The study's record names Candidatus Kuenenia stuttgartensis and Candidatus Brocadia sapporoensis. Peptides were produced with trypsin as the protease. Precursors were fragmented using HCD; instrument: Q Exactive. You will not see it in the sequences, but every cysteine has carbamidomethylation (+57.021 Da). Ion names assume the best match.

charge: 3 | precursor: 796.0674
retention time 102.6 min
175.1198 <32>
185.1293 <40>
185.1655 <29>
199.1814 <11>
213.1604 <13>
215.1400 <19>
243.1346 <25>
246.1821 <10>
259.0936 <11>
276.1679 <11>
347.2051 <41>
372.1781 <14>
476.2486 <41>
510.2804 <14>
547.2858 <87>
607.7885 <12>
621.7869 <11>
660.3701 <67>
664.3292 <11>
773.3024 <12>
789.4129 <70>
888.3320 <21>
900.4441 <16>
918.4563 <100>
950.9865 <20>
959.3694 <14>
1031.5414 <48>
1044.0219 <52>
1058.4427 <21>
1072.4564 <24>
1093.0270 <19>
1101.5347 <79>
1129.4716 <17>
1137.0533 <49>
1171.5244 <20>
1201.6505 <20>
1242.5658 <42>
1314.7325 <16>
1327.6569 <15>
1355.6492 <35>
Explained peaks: y1 (175.1198) | b2 (185.1293) | internal LE-CO (215.1400) | internal LE (243.1346) | internal EE (259.0936) | y2 (276.1679) | y3 (347.2051) | internal LEE (372.1781) | y4 (476.2486) | y5 (547.2858) | b12++ (621.7869) | y6 (660.3701) | y7 (789.4129) | y8-H2O (900.4441) | y8 (918.4563) | y17++ (950.9865) | y9 (1031.5414) | y19++ (1044.0219) | b10 (1072.4564) | y20-NH3++ (1093.0270) | y20++ (1101.5347) | y21++ (1137.0533) | y11 (1201.6505) | b12 (1242.5658) | y12 (1314.7325) | a13 (1327.6569) | b13 (1355.6492)
ID: IAN[Deamidated]GEGEREDIGLLEELAEATR, confident
Theoretical neutral mass: 2385.1660 Da | Precursor mass error: +6.0 ppm | Intensity explained: 83% | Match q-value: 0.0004 | Measured neutral mass: 2385.180 Da | Stretches of unproven order: G4-E5, G6-D10